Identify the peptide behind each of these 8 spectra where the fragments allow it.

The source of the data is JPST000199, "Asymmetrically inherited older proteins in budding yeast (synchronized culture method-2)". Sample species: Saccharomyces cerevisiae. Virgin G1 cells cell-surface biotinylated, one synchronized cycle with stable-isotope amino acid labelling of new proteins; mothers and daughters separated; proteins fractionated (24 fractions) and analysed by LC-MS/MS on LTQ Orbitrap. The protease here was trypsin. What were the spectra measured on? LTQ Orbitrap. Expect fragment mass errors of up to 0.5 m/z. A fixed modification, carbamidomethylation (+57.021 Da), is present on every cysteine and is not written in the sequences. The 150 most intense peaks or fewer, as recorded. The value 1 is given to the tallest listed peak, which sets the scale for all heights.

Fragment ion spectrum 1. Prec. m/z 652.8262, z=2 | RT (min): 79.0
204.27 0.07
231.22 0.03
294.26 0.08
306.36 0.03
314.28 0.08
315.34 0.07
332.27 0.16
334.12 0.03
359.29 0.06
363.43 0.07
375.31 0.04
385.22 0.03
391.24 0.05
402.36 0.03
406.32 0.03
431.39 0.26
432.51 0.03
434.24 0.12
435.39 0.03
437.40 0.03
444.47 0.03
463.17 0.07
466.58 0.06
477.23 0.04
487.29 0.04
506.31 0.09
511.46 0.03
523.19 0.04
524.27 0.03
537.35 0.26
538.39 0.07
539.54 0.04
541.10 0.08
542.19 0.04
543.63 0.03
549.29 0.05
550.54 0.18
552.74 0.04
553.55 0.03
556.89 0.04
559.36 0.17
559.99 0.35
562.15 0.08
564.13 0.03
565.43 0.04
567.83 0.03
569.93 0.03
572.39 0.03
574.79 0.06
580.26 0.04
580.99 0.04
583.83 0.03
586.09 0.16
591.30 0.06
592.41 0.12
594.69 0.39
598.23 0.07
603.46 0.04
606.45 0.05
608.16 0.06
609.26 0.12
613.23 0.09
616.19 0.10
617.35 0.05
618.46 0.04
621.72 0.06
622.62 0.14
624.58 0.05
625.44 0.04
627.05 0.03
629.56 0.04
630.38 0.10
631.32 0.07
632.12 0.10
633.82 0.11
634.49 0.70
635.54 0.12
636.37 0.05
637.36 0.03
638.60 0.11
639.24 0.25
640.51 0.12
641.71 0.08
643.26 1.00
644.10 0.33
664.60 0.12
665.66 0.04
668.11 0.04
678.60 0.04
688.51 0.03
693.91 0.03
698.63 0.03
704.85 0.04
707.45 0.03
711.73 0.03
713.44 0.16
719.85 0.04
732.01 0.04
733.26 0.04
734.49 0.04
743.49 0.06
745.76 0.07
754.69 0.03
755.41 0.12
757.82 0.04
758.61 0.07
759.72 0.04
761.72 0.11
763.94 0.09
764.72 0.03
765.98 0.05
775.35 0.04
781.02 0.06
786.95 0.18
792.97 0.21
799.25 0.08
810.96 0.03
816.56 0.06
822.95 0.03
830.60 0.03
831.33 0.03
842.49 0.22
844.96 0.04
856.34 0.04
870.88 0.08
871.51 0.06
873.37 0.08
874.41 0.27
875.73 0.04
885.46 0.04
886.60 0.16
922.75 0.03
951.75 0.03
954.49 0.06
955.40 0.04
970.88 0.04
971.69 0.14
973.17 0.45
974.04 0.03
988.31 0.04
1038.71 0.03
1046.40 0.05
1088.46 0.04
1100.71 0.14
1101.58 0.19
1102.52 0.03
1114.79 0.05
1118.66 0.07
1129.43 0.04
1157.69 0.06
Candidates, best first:
1) DAFEEYLVQGK(+6) [95%]
Mods: a heavy SILAC label on K11; Formula: C53[13C]6H87N13O20; Share of listed intensity explained: 13%; Bond coverage: 6 of 10; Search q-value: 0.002
Fragment assignments:
437.40,y4
550.54,y5
559.99,y9^2+
592.41,b5
713.44,y6
755.41,b6
842.49,y7
971.69,y8
1100.71,y9-18
1101.58,y9-17
1102.52,y9-17 isotope
1118.66,y9

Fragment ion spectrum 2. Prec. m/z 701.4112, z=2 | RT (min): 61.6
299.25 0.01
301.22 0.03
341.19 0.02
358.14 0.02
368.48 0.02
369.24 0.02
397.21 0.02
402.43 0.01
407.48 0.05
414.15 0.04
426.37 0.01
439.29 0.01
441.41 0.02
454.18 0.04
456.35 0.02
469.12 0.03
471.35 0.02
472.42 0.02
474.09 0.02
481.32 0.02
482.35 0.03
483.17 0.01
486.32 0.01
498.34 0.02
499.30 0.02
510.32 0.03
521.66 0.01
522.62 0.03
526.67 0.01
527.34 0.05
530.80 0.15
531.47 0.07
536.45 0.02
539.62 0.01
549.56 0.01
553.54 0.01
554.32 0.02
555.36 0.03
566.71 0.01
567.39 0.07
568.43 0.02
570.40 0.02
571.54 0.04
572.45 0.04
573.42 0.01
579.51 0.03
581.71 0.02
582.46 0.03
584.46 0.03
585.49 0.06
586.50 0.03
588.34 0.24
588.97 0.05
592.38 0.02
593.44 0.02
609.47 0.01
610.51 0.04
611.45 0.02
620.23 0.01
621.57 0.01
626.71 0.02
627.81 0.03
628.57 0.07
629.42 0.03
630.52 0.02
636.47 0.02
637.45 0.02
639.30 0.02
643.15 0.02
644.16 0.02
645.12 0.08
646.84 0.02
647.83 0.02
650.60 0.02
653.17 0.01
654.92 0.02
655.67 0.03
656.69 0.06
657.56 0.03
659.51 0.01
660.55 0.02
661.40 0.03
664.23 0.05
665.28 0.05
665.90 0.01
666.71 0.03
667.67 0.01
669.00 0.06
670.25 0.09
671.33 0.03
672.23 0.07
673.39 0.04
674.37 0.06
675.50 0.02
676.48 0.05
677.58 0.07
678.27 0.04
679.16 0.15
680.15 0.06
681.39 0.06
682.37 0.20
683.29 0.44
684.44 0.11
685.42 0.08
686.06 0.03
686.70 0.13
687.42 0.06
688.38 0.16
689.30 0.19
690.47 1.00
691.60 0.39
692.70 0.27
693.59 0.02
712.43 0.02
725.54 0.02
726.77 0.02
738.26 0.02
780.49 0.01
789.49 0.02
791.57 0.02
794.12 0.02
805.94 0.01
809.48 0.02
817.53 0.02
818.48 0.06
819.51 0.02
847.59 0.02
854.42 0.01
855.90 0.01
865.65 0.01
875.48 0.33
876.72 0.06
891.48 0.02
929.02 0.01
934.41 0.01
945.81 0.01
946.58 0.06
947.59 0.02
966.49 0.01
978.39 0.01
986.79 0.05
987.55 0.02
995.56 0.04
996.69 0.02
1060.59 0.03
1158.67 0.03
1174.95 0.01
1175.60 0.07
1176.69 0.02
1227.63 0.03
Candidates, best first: no reliable match

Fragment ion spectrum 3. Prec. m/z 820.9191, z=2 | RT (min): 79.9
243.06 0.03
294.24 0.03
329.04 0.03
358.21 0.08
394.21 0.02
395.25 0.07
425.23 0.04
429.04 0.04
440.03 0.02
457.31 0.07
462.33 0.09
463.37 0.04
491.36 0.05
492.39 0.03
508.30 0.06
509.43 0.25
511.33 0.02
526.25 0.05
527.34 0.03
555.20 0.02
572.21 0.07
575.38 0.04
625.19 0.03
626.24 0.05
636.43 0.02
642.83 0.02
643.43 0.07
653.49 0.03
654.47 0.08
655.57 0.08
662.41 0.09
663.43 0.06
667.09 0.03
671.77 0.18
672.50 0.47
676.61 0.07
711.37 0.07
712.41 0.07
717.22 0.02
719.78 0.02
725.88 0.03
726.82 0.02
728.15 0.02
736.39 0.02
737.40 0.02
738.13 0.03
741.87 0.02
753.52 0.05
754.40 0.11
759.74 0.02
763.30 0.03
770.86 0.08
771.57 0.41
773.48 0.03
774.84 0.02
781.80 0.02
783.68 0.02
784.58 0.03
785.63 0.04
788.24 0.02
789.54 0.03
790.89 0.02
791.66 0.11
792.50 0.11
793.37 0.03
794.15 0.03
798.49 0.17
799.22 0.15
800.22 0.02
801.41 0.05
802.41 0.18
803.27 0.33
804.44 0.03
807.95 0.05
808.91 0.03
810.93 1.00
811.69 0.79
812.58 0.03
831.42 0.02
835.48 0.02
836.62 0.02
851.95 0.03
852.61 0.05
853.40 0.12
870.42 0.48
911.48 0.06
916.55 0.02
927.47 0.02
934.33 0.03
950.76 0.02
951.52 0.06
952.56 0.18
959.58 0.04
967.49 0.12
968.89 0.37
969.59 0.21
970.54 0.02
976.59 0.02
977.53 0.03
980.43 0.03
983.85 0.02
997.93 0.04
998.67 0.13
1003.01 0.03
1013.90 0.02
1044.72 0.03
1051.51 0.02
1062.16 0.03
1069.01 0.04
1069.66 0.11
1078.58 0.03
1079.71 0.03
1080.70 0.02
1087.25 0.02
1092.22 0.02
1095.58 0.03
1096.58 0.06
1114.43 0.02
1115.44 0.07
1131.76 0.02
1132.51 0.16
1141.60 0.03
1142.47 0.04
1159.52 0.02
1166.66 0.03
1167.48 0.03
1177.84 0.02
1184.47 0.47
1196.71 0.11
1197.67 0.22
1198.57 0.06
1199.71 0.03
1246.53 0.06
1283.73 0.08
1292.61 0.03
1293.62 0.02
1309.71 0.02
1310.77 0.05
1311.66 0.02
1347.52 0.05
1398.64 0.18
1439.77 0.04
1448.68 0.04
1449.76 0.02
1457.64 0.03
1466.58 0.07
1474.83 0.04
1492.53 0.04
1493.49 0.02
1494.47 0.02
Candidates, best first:
1) NQDVDAQVVYNTLR(+6) [99%]
Mods: a heavy SILAC label on R14; Formula: C63[13C]6H111N21O25; Share of listed intensity explained: 35%; Bond coverage: 10 of 13; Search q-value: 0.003
Fragment assignments:
243.06,b2
294.24,y2
358.21,b3
395.25,y3
457.31,b4
509.43,y4
555.20,b5-17
572.21,b5
626.24,b6-17
643.43,b6
654.47,y5-18
672.50,y5
754.40,b7-17 or y6-17
771.57,y6
853.40,b8-17
870.42,b8 or y7
951.52,b9-18
952.56,b9-17
969.59,b9
970.54,b9 isotope
998.67,y8
1069.66,y9
1132.51,b10
1166.66,y10-18
1184.47,y10
1246.53,b11
1283.73,y11
1398.64,y12

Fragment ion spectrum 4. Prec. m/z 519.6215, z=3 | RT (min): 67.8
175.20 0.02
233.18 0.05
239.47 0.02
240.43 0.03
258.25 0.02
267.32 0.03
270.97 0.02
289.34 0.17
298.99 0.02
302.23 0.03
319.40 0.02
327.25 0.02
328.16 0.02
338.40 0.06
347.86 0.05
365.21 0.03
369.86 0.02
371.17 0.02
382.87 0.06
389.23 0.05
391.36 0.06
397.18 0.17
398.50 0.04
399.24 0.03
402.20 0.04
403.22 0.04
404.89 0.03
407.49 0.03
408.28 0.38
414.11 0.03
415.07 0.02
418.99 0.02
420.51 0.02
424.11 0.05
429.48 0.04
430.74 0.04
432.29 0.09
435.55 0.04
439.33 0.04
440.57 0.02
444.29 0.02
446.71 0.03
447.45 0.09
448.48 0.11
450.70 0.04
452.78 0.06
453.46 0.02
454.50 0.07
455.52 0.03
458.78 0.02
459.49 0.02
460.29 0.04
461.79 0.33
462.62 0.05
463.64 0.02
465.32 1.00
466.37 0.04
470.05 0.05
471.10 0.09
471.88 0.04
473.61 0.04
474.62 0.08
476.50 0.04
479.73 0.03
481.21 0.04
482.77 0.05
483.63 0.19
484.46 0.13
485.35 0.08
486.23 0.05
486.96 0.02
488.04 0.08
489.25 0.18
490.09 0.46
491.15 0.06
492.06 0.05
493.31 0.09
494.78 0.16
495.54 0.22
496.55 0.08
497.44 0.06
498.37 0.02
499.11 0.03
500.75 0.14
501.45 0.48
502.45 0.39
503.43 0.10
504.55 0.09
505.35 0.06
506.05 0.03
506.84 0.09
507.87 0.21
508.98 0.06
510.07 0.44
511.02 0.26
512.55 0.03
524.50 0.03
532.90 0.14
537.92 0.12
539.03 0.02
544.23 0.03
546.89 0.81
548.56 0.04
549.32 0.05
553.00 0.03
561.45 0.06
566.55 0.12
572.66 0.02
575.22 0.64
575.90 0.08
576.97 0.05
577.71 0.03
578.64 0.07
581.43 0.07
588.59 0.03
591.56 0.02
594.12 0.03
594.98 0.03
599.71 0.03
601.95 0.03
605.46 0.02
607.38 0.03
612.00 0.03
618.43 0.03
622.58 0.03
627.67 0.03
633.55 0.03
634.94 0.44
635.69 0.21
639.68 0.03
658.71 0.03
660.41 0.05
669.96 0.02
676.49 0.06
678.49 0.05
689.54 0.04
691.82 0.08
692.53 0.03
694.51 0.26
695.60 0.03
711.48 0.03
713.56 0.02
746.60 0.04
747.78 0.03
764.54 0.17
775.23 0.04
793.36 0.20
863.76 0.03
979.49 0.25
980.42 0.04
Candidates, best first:
1) HQVDTIVEGIGLNR(+6) [99%]
Mods: a heavy SILAC label on R14; Formula: C60[13C]6H111N21O22; Share of listed intensity explained: 39%; Bond coverage: 8 of 13; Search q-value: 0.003
Fragment assignments:
365.21,b3
397.18,b7^2+
408.28,y3
432.29,y8^2+
461.79,b8^2+
465.32,y4
466.37,y4 isotope
489.25,y9^2+
490.09,b9^2+
537.92,b10-18^2+
546.89,b10^2+
566.55,b11-18^2+
575.22,b11^2+
694.51,b6
695.60,b6 isotope
764.54,y7
793.36,b7
979.49,b9
980.42,b9 isotope

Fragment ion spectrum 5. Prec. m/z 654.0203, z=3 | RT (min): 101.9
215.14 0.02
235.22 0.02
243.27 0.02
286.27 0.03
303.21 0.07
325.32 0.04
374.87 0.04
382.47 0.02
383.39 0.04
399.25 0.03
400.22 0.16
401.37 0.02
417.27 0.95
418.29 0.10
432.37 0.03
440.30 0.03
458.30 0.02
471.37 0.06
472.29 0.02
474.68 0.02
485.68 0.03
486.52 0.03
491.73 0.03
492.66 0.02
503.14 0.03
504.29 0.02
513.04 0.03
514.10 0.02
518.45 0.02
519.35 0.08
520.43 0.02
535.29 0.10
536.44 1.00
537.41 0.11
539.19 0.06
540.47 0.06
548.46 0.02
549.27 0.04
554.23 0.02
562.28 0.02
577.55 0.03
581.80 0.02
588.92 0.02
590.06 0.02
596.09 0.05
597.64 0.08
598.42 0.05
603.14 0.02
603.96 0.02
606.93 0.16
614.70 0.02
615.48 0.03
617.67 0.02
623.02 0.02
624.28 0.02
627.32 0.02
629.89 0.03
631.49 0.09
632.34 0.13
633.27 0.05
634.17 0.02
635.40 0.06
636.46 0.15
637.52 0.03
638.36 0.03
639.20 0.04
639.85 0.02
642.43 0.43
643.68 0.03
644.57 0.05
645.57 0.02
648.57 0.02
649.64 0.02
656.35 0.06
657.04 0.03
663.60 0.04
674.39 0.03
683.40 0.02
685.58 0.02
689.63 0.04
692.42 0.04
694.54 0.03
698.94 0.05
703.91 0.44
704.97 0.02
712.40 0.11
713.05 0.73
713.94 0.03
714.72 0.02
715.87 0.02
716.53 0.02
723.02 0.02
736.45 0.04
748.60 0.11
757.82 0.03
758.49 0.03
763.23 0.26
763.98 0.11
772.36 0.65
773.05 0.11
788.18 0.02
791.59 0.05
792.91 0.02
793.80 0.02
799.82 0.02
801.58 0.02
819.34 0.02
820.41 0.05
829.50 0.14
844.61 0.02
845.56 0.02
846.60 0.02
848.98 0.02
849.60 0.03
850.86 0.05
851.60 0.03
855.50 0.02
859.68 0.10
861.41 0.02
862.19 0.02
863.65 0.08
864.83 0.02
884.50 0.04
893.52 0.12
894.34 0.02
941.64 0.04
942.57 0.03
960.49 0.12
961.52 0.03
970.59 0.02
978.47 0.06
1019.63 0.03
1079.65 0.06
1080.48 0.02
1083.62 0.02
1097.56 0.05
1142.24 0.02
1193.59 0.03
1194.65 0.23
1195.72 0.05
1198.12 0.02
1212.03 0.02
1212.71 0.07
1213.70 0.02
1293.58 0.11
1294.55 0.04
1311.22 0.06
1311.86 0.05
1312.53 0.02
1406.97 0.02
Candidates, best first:
1) EIDYK(+6)DDVLDVILNQR(+6) [45%]
2) another sequence or form [55%]
Fragment assignments:
519.35,y4-17
520.43,y4-17 isotope
535.29,y13^3+
536.44,y4
537.41,y4 isotope
606.93,b10^2+
631.49,y5-18
632.34,y5-17
633.27,y5-17 isotope
703.91,b12-18^2+
713.05,b12^2+
748.60,y6
859.68,y14^2+
863.65,y7
864.83,y7 isotope
1097.56,b9
1194.65,b10-18
1195.72,b10-18 isotope
1212.71,b10
1213.70,b10 isotope
1293.58,b11-18
1294.55,b11-18 isotope

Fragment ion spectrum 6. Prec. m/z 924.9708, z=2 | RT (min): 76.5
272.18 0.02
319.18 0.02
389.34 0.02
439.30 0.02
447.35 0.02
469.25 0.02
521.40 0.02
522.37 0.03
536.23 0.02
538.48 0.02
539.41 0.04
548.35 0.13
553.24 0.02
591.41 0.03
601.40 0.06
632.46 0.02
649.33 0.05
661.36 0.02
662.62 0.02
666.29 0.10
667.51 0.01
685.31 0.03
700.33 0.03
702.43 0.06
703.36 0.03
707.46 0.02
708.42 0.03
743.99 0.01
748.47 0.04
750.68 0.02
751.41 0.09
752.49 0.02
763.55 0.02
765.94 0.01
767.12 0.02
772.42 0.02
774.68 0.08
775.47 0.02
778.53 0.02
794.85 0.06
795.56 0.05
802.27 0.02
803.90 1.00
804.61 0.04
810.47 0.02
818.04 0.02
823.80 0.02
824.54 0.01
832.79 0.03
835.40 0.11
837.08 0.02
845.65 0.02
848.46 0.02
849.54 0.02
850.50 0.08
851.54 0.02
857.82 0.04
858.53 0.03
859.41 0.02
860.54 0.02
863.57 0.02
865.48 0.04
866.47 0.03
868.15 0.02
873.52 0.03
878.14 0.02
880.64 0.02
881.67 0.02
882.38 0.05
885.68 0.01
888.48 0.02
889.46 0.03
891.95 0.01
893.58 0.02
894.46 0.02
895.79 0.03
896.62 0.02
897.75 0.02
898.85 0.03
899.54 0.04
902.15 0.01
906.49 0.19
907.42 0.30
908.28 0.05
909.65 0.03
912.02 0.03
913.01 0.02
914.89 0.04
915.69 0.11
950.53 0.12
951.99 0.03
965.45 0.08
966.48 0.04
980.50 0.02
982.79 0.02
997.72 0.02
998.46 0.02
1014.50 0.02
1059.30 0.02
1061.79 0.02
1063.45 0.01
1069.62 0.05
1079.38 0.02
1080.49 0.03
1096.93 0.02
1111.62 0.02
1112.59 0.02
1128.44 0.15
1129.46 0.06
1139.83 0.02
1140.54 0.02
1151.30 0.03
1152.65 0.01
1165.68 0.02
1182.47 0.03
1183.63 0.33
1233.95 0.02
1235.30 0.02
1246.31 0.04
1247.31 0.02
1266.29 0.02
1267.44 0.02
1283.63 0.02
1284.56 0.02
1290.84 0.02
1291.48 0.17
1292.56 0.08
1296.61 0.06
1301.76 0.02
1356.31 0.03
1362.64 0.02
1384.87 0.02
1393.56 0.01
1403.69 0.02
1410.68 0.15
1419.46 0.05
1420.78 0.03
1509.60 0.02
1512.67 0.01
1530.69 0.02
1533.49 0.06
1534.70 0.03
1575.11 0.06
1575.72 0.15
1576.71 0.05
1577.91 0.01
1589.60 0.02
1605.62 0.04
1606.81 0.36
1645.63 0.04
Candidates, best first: no peptide assigned

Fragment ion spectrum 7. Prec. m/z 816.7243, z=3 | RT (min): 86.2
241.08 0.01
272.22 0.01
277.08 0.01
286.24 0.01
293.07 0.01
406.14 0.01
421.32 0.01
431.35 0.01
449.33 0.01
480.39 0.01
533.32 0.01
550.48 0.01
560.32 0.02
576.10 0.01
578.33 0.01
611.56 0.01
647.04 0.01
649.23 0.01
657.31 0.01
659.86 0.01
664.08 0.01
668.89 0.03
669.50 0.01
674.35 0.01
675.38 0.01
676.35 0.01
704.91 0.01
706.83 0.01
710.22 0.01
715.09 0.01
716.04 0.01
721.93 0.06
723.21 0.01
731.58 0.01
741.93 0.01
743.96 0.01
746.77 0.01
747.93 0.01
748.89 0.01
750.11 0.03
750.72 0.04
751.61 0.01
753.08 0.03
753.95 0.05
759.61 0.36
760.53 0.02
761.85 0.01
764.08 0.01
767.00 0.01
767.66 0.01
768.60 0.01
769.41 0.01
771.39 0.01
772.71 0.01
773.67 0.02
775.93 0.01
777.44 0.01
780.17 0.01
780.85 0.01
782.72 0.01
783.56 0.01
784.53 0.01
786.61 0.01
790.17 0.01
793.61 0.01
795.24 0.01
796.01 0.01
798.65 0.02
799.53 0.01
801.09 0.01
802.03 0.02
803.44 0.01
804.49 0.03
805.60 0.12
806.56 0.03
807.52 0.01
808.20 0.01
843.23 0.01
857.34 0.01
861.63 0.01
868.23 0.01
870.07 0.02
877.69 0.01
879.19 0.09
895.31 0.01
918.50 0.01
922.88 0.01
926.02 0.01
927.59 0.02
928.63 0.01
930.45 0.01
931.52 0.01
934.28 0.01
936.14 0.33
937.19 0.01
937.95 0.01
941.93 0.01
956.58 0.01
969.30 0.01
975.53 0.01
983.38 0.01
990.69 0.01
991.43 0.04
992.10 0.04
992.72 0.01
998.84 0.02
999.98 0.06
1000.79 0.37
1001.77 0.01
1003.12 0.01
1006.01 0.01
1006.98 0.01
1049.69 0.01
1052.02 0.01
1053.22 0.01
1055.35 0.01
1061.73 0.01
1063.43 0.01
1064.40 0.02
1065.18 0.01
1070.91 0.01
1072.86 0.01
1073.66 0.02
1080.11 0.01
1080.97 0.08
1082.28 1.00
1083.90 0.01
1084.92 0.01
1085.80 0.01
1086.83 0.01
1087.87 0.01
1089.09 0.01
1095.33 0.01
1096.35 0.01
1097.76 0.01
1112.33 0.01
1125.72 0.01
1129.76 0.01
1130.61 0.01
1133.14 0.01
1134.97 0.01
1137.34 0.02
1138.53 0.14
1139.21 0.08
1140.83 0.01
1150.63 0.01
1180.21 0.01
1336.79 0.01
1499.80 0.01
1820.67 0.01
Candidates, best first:
1) TAIYENEQYGETLYGVMHAPR(+6) [90%]
Mods: a heavy SILAC label on R21; Formula: C102[13C]6H160N28O35S; Share of listed intensity explained: 66%; Bond coverage: 7 of 20; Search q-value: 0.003
Fragment assignments:
668.89,y12^2+
721.93,y18^3+
750.72,y13^2+
759.61,y19^3+
804.49,b7-17
805.60,y14-18^2+
879.19,y15^2+
936.14,y16^2+
991.43,y17-18^2+
1000.79,y17^2+
1082.28,y18^2+
1138.53,y19^2+

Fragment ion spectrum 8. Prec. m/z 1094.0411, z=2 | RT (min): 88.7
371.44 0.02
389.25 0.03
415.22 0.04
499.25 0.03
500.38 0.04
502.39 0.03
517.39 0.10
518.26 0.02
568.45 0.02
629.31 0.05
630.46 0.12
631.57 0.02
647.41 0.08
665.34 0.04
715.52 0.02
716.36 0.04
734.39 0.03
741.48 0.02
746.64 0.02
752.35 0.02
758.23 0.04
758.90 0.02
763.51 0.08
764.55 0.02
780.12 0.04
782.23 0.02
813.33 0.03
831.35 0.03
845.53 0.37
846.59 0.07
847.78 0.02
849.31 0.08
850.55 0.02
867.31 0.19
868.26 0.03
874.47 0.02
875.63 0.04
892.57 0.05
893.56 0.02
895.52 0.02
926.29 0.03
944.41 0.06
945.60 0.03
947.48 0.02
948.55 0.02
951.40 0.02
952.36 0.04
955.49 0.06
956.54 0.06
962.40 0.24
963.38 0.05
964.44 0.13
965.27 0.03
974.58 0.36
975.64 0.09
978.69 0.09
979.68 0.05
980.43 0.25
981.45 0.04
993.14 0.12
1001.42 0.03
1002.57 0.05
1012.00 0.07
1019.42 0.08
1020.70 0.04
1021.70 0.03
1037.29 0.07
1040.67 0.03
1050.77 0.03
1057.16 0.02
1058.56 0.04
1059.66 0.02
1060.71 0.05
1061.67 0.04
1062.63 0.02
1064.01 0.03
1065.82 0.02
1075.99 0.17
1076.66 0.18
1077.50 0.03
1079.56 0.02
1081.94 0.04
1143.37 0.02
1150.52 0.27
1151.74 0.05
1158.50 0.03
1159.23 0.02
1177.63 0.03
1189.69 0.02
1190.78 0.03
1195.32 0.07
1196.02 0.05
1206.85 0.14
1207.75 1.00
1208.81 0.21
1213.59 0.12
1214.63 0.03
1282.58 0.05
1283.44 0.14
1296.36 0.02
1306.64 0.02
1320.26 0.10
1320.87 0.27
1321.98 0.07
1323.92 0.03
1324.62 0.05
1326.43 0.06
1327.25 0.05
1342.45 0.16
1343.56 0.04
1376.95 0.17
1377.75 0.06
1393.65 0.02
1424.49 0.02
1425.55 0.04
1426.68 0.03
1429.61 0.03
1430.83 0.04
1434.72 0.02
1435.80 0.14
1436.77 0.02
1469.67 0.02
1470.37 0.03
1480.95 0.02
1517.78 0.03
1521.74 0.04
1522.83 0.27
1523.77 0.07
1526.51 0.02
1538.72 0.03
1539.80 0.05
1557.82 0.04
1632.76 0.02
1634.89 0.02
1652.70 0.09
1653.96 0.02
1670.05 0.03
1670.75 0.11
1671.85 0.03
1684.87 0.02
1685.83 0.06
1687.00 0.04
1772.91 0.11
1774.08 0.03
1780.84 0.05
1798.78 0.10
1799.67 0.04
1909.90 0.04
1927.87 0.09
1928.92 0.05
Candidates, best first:
1) SPTESYSDIGGLESQIQEIK(+6) [90%]
Mods: a heavy SILAC label on K20; Formula: C87[13C]6H149N23O37; Share of listed intensity explained: 39%; Bond coverage: 7 of 19; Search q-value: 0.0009
Fragment assignments:
415.22,b4
502.39,b5
647.41,b6-18
665.34,b6
734.39,b7-18
752.35,b7
849.31,b8-18
867.31,b8
868.26,b8 isotope
952.36,a9
962.40,b9-18
963.38,b9-18 isotope
980.43,b9 or y8
993.14,y18-18^2+
1019.42,b10-18
1076.66,y9-17 or b11-18
1150.52,y10
1207.75,y11
1208.81,y11 isotope
1320.87,y12
1321.98,y12 isotope
1435.80,y13
1436.77,y13 isotope
1522.83,y14
1685.83,y15
1687.00,y15 isotope
1772.91,y16
1774.08,y16 isotope